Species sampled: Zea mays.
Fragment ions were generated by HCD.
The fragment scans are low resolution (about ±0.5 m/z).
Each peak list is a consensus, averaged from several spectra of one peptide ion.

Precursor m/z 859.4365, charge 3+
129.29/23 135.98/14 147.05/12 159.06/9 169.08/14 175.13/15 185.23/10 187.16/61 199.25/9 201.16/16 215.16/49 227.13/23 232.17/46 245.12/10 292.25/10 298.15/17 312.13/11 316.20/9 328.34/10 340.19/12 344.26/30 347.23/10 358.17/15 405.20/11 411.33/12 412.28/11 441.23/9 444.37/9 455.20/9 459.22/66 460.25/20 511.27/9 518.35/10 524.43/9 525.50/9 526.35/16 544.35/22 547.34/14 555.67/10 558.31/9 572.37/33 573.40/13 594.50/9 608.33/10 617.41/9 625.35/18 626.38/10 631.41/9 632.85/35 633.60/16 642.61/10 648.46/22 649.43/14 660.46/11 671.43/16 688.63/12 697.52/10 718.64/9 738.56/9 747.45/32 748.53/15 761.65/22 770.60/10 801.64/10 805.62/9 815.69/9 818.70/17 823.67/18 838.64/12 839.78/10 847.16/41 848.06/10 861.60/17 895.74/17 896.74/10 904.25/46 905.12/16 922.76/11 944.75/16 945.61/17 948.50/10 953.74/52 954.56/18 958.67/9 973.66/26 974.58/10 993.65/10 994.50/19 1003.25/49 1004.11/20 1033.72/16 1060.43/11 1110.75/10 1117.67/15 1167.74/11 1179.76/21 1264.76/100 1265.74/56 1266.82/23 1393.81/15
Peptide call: DVEDIVVNGNGAEPGHIIVTSIDGR (99%)
Modifications: none
Monoisotopic mass: 2575.2878 Da
Intensity explained: 53%
Residues whose order the peaks leave open: D1-V2, G11-A12, S21-I22
Peak identities: {"y1": 175.13, "y2": 232.17, "y3": 347.23, "y5": 547.34, "y6": 648.46, "y7": 747.45, "y9": 973.66, "y10": 1110.75, "y11": 1167.74, "y12": 1264.76, "y12^2": 632.85, "y13": 1393.81, "y13^2": 697.52, "y15^2": 761.65, "y16^2": 818.70, "y17^2": 847.16, "y18^2": 904.25, "y19^2": 953.74, "y20^2": 1003.25, "b2": 215.16, "b3": 344.26, "b4": 459.22, "b5": 572.37, "b6": 671.43, "b4-18": 441.23, "a2": 187.16, "a3": 316.20, "a5": 544.35, "b5 13C": 573.40, "y7 13C": 748.53, "y9 13C": 974.58, "y12 13C": 1265.74}